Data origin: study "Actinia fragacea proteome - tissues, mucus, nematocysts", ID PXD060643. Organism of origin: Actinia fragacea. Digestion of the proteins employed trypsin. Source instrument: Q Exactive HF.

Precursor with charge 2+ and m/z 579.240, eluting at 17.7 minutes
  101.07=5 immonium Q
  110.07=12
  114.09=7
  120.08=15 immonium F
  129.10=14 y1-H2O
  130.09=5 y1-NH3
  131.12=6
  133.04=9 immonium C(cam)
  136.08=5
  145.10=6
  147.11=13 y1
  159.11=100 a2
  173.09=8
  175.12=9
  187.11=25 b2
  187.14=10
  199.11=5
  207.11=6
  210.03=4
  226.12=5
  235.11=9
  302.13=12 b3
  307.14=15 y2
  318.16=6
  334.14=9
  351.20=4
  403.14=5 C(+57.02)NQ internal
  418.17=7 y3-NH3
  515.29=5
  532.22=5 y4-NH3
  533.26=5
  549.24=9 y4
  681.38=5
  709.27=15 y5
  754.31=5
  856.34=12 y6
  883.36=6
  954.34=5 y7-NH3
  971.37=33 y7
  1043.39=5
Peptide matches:
1) SVDFC(+57.02)NQC(+57.02)K - 99%
Modifications: carbamidomethylation on C5 and carbamidomethylation on C8
Formula: C46H72N14O17S2
Calculated mass: 1156.4641 Da
Neutral mass: 1156.465 Da
Peptide ends: one end was not made by the enzyme
Residues the ladder does not order: S1-V2, N6-Q7